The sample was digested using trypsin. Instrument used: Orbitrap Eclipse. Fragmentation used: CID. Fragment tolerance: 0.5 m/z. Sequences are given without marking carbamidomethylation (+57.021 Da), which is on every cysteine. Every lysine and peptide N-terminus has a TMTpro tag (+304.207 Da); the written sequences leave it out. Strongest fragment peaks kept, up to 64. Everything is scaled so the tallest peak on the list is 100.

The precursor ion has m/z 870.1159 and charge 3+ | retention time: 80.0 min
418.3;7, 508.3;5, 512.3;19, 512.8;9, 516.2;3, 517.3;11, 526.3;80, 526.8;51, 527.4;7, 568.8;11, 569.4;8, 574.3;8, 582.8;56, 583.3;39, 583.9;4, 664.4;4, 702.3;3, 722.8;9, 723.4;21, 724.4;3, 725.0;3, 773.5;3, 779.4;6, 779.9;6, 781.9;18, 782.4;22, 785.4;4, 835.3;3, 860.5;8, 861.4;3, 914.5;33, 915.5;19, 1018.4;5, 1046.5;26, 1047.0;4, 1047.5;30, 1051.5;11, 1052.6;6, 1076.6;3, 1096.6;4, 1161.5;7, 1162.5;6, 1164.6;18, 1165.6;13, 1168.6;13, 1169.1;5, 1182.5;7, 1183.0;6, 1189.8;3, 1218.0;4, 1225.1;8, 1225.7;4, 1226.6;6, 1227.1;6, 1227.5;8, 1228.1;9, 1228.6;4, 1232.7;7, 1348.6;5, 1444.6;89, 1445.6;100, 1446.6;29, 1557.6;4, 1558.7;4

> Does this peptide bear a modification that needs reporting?
None.

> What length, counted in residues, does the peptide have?
Length: 22 residues.

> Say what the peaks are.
[(418.3, "b1"), (516.2, "y4"), (517.3, "b2"), (526.3, "b8++"), (574.3, "b3"), (582.8, "b9++"), (702.3, "y6"), (722.8, "y13++"), (779.4, "y14++"), (781.9, "b12++"), (785.4, "b6"), (860.5, "y8"), (861.4, "y8 iso1"), (914.5, "b7"), (915.5, "b7 iso1"), (1018.4, "y19++"), (1046.5, "y10"), (1051.5, "b8"), (1052.6, "b8 iso1"), (1161.5, "y11"), (1162.5, "y11 iso1"), (1164.6, "b9"), (1165.6, "b9 iso1"), (1168.6, "b20++"), (1444.6, "y13"), (1445.6, "y13 iso1"), (1557.6, "y14"), (1558.7, "y14 iso1")]

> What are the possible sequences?
  LVGPGGEHLPWDGESAGELEVR, 0.99

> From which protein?
3-methylmercaptopropionyl-CoA ligase (DmdB) (KY5_3951c, A0A291QB85), residues 369 to 390.

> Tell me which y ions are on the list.
y4, y6, y8, y10, y11, y13, y14 and y19.

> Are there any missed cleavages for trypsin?
No site was missed.